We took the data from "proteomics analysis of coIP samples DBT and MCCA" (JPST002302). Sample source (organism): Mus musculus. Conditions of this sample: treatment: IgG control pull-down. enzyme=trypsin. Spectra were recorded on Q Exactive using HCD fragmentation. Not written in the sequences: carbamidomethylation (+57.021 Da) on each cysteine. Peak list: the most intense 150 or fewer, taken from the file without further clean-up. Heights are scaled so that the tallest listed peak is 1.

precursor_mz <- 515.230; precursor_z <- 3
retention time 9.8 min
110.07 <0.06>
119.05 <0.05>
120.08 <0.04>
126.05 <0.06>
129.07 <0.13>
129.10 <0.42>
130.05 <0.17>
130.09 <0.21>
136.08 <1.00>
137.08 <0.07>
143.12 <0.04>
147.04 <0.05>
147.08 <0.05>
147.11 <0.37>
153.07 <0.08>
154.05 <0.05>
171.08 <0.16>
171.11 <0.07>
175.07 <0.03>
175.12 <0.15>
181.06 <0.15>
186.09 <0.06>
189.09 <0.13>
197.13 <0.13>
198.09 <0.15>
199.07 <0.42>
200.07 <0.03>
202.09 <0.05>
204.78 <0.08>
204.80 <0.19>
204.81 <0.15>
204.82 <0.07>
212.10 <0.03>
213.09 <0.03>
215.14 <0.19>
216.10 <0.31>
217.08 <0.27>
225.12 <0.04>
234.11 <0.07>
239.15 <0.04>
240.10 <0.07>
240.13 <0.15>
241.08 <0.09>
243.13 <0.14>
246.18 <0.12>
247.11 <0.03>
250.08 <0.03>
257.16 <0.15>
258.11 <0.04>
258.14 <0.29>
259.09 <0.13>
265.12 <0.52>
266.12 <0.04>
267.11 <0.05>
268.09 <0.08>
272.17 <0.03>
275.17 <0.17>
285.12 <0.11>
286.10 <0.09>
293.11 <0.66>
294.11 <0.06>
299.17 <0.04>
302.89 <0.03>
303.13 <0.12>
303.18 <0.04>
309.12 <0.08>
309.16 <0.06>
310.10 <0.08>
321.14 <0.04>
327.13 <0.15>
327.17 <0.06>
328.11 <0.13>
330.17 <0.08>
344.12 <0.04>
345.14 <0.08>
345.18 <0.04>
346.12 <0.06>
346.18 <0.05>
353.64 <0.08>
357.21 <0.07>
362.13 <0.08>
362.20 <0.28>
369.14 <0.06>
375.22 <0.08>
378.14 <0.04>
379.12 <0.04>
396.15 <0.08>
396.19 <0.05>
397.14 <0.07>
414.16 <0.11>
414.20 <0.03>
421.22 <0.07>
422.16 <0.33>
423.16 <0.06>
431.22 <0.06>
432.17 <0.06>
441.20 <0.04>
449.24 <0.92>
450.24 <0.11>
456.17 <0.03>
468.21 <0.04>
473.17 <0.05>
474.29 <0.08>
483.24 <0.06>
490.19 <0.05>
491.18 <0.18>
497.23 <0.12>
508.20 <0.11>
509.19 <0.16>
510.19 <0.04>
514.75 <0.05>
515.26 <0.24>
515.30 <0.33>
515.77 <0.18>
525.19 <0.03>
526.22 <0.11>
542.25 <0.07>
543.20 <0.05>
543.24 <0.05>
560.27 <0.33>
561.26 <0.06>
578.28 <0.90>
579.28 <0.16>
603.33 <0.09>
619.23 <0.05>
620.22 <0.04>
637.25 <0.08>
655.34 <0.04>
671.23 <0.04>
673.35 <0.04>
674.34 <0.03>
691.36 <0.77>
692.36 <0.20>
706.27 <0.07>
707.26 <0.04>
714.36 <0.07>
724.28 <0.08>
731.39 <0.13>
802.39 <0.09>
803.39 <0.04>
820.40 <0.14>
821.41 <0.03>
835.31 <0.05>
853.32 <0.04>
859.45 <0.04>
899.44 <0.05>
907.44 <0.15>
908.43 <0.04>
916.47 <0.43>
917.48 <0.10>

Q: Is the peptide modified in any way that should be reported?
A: No, none.

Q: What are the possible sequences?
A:
1. YEESQSELESSQK 99%

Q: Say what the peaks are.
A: [(129.10, "y1-H2O"), (130.09, "y1-NH3"), (136.08, "Y immonium"), (137.08, "Y immonium M+1"), (147.08, "int. SS-CO"), (147.11, "y1"), (175.07, "int. SS"), (189.09, "int. ES-CO"), (198.09, "int. SQ-H2O"), (199.07, "int. ES-H2O"), (200.07, "int. ES-H2O M+1"), (215.14, "int. EL-CO"), (216.10, "int. SQ"), (217.08, "int. ES"), (225.12, "y4++"), (241.08, "int. EE-H2O"), (243.13, "int. EL"), (257.16, "y2-H2O"), (258.14, "y2-NH3"), (259.09, "int. EE"), (265.12, "a2"), (266.12, "a2 M+1"), (275.17, "y2"), (285.12, "int. SQS-H2O"), (293.11, "b2"), (294.11, "b2 M+1"), (303.13, "int. SQS"), (327.13, "int. ESQ-H2O"), (328.11, "int. EES-H2O"), (330.17, "int. SEL"), (345.14, "int. ESQ"), (345.18, "y3-NH3"), (346.12, "int. EES"), (346.18, "y6++"), (362.20, "y3"), (422.16, "b3"), (423.16, "b3 M+1"), (431.22, "y4-H2O"), (432.17, "int. ESQS"), (449.24, "y4"), (450.24, "y4 M+1"), (491.18, "b4-H2O"), (509.19, "b4"), (510.19, "b4 M+1"), (560.27, "y5-H2O"), (578.28, "y5"), (579.28, "y5 M+1"), (619.23, "b5-H2O"), (620.22, "b5-NH3"), (637.25, "b5"), (673.35, "y6-H2O"), (691.36, "y6"), (692.36, "y6 M+1"), (706.27, "b6-H2O"), (707.26, "b6-NH3"), (724.28, "b6"), (802.39, "y7-H2O"), (803.39, "y7-H2O M+1"), (820.40, "y7"), (821.41, "y7 M+1"), (835.31, "b7-H2O"), (853.32, "b7"), (907.44, "y8"), (908.43, "y8 M+1")]

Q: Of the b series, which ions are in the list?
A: b2, b3, b4, b5, b6 and b7.